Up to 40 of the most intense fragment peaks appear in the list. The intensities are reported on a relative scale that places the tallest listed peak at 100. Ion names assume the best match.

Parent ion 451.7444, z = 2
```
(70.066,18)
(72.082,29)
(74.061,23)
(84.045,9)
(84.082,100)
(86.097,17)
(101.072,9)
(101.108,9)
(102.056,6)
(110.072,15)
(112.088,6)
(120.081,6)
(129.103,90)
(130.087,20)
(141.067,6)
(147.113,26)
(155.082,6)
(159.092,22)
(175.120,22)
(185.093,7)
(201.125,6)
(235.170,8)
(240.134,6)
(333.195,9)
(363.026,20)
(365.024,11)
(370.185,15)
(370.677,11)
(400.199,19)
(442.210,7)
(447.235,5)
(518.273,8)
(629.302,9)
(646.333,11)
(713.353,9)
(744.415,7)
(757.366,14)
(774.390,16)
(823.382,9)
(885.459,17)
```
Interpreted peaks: y1 +K = 147.11 | y2 +W = 333.20 | y3 +N = 447.24 | y4 +A = 518.27 | y5 +Q = 646.33 | y6 +Q = 774.39 | y1-H2O = 129.10 | y1-NH3 = 130.09 | y5-NH3 = 629.30 | y6-NH3 = 757.37 | b2-NH3 = 240.13 | b6-NH3++ = 370.19 | a1 = 101.11 | Imm-Q-NH3 = 84.05 | Imm-K-NH3 = 84.08 | Imm-Q = 101.07 | Imm-W = 159.09
Leading candidate: KQQANWK
ID confidence: 99%
Elemental formula: C40H63N13O11; Error: -3.0 ppm; Bonds covered: 6 of 6

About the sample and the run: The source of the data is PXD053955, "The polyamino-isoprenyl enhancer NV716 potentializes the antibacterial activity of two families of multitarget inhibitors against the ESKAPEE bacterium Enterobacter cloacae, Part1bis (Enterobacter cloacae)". Sampled organism(s): Enterobacter cloacae. Sample conditions: strain: ATCC 23355; material: cell lysate; extract: streptavidin enrichment of click-labelled proteins. The proteins underwent trypsin digestion. Instrument = Q Exactive Plus. Fragment peaks have been charge-reduced to 1+ wherever their charge could be determined.